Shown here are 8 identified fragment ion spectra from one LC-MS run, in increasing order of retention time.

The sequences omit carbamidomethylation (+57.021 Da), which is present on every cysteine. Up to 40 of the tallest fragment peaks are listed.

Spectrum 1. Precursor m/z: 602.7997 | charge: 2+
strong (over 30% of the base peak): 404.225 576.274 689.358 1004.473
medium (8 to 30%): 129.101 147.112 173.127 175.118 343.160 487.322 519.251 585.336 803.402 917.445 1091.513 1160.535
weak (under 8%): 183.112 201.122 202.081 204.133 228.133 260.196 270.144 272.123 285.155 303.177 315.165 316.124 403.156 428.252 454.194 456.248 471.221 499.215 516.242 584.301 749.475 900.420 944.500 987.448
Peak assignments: y1+ +R at 175.118; y3+ +GA at 303.177; y4+ +T at 404.225; y5+ +D at 519.251; y6+ +G at 576.274; y7+ +I at 689.358; y8+ +N at 803.402; y9+ +N at 917.445; y10+ +S at 1004.473; y11+ +S at 1091.513; b2+ +LS at 201.122; b5+ +SNN at 516.242; y9-NH3+ at 900.420; y10-NH3+ at 987.448; b2-H2O+ at 183.112; b3-H2O+ at 270.144; b5-NH3+ at 499.215; a2+ at 173.127; internal SN at 202.081; internal NI at 228.133; internal NIG at 285.155; internal SNN at 316.124; internal SSNN at 403.156
Sequences that fit:
* LSSNNIGDTGAR - 99%
Molecular formula: C47H81N17O20 | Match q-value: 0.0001 | Source protein: Leucine-rich repeat-containing protein 34 (g.22984, A0A1B6GN70)

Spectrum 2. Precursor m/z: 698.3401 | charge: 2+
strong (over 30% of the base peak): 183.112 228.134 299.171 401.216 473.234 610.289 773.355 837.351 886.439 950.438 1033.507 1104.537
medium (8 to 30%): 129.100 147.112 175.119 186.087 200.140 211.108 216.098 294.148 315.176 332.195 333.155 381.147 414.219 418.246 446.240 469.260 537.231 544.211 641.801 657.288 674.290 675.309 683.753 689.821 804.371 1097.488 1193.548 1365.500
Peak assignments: y1+ +K at 147.112; y2+ +M(+15.99) at 294.148; y4+ +NE at 537.231; y5+ +H at 674.290; y6+ +Y at 837.351; y7+ +L at 950.438; y8+ +F at 1097.488; y10++ +NA at 641.801; b2+ +LN at 228.134; b3+ +A at 299.171; b4+ +F at 446.240; y4-CH4SO+ at 473.234; y5-CH4SO+ at 610.289; y6-CH4SO+ at 773.355; y7-CH4SO+ at 886.439; y8-CH4SO+ at 1033.507; b2-NH3+ at 211.108; a2+ at 200.140; a4+ at 418.246; prec-NH3++ at 689.821; internal NA at 186.087; internal AFL at 332.195; internal NAF at 333.155; internal YHNE at 544.211
Sequences that fit:
* LNAFLYHNEM(+15.99)K - 99%
Molecular formula: C63H94N16O18S | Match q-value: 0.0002 | Source protein: Uncharacterized protein (g.16097, A0A1B6G5A7)

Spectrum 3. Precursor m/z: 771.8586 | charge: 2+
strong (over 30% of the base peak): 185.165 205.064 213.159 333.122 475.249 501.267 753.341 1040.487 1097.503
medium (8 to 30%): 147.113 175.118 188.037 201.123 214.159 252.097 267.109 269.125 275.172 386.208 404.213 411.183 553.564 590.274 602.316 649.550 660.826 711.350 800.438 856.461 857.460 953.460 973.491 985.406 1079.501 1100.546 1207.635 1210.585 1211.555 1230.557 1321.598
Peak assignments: y1+ +K at 147.113; y3+ +GA at 275.172; y4+ +E at 404.213; y5+ +A at 475.249; y6+ +D at 590.274; y7+ +Y at 753.341; y9+ +SL at 953.460; y10+ +S at 1040.487; y11+ +G at 1097.503; y12+ +I at 1210.585; b2+ +GM(+15.99) at 205.064; b3+ +Q at 333.122; y2-NH3+ at 201.123; y4-H2O+ at 386.208; y11-H2O+ at 1079.501; y13-H2O++ at 660.826; b3-CH4SO+ at 269.125
Sequences that fit:
* GM(+15.99)QIGSSLYDAEGAK - 99%
Molecular formula: C64H103N17O25S | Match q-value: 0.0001 | Source protein: Phosphoglycerate kinase (g.25710, A0A1B6FQ82)

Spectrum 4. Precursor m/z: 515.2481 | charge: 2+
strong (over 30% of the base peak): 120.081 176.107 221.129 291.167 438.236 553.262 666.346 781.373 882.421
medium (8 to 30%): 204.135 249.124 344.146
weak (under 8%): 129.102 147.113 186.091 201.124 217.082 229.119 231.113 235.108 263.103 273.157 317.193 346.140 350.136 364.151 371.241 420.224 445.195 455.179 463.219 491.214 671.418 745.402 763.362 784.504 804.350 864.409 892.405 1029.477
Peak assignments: y1+ +K at 147.113; y2+ +G at 204.135; y3+ +S at 291.167; y4+ +F at 438.236; y5+ +D at 553.262; y6+ +I at 666.346; y7+ +D at 781.373; y8+ +T at 882.421; b2+ +FT at 249.124; b3+ +D at 364.151; y1-H2O+ at 129.102; y3-H2O+ at 273.157; y4-H2O+ at 420.224; y7-H2O+ at 763.362; y8-H2O+ at 864.409; b2-H2O+ at 231.113; b3-H2O+ at 346.140; a2+ at 221.129; internal DI-CO at 201.124; internal TD at 217.082; internal DI at 229.119; internal FS at 235.108; internal DF at 263.103; internal DID at 344.146; internal DFS at 350.136; internal TDID at 445.195; internal IDFS at 463.219; internal DIDF at 491.214; immonium F at 120.081
Sequences that fit:
* FTDIDFSGK - 99%
Molecular formula: C47H68N10O16 | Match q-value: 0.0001

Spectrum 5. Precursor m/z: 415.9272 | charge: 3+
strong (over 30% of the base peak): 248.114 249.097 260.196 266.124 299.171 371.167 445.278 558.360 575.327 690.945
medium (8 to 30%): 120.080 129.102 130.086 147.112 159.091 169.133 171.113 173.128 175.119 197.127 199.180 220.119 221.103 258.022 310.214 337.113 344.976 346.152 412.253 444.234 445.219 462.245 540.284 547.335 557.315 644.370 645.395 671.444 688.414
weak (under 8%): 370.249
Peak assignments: y1+ +K at 147.112; y2+ +L at 260.196; y4+ +GQ at 445.278; y5+ +I at 558.360; y6+ +I at 671.444; b2+ +QH at 266.124; b4+ +PV at 462.245; b5+ +L at 575.327; b6+ +I at 688.414; y1-H2O+ at 129.102; y1-NH3+ at 130.086; b2-H2O+ at 248.114; b2-NH3+ at 249.097; b3-NH3+ at 346.152; b4-H2O+ at 444.234; b4-NH3+ at 445.219; b5-H2O+ at 557.315; a5+ at 547.335; internal PV-CO at 169.133; internal IG at 171.113; internal PV at 197.127; internal IGQ at 299.171; internal PVL at 310.214; internal IIGQ at 412.253
Sequences that fit:
* QHPVLIIGQLK - 99%
Molecular formula: C58H100N16O14 | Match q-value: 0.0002 | Source protein: Cytosol aminopeptidase domain-containing protein (g.16068, A0A1B6FD08)

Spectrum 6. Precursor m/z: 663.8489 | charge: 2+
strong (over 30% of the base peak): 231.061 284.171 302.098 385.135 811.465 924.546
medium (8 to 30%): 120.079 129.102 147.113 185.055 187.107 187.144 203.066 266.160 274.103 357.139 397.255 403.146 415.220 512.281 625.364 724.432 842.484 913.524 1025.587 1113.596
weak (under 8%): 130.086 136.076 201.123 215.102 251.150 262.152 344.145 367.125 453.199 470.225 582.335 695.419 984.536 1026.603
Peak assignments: y1+ +K at 147.113; y2+ +H at 284.171; y3+ +I at 397.255; y4+ +D at 512.281; y5+ +L at 625.364; y6+ +V at 724.432; y7+ +S at 811.465; y8+ +L at 924.546; y9+ +T at 1025.587; b2+ +DD at 231.061; b3+ +A at 302.098; b4+ +T at 403.146; y1-H2O+ at 129.102; y1-NH3+ at 130.086; y2-H2O+ at 266.160; b4-H2O+ at 385.135; a2+ at 203.066; a3+ at 274.103; internal SV at 187.107; internal LS at 201.123; internal IH at 251.150; internal SVLD at 415.220
Sequences that fit:
* DDATLSVLDIHK - 99%
Molecular formula: C57H95N15O21 | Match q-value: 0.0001 | Source protein: Metalloendopeptidase (g.8024, A0A1B6H1X1)

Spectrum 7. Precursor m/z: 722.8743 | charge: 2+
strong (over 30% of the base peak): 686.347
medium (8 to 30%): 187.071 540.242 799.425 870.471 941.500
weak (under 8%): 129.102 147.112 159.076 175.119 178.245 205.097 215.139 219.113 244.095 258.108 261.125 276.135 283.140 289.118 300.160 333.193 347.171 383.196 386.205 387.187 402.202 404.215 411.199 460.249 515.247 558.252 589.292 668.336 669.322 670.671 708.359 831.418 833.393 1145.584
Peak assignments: y1+ +K at 147.112; y3+ +QE at 404.215; y5+ +GQ at 589.292; y6+ +P at 686.347; y7+ +I at 799.425; y8+ +A at 870.471; y9+ +A at 941.500; y11+ +GF at 1145.584; b2+ +GE at 187.071; b3+ +L at 300.160; y1-H2O+ at 129.102; y3-H2O+ at 386.205; y3-NH3+ at 387.187; y4-NH3+ at 515.247; y6-H2O+ at 668.336; y6-NH3+ at 669.322; a2+ at 159.076; internal GF at 205.097; internal FA at 219.113; internal QE at 258.108; internal GFA at 276.135; internal PGQ at 283.140; internal GFAA at 347.171; internal PGQQ at 411.199; internal PGQQE at 540.242
Sequences that fit:
* GELGFAAIPGQQEK - 99%
Molecular formula: C64H101N17O21 | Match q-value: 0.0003 | Source protein: Putative hydroxypyruvate isomerase (g.18730, A0A1B6GYA6)

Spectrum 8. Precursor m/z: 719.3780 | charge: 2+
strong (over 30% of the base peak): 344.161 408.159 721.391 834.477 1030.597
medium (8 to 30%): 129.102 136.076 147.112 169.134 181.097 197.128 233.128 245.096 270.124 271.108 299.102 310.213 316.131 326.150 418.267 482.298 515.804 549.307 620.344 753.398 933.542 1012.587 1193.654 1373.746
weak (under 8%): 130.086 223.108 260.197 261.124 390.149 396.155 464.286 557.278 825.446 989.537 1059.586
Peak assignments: y1+ +K at 147.112; y2+ +L at 260.197; y4+ +GT at 418.267; y5+ +M at 549.307; y6+ +A at 620.344; y7+ +T at 721.391; y8+ +I at 834.477; y9+ +V at 933.542; y10+ +P at 1030.597; y10++ at 515.804; y11+ +Y at 1193.654; b2+ +M(+15.99)P at 245.096; b3+ +Y at 408.159; y1-H2O+ at 129.102; y1-NH3+ at 130.086; y10-H2O+ at 1012.587; b2-CH4SO+ at 181.097; b3-CH4SO+ at 344.161; b3-H2O+ at 390.149; b8-CH4SO+ at 825.446; internal PV-CO at 169.134; internal PV at 197.128; internal PY-CO at 233.128; internal PY at 261.124; internal PVI at 310.213; internal PVITA at 482.298; immonium Y at 136.076
Sequences that fit:
* M(+15.99)PYPVITAMGTLK - 99%
Molecular formula: C65H108N14O18S2 | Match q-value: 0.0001

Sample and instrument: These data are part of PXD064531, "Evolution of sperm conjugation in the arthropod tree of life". Protease: trypsin. Spectrometer: Orbitrap Fusion Lumos.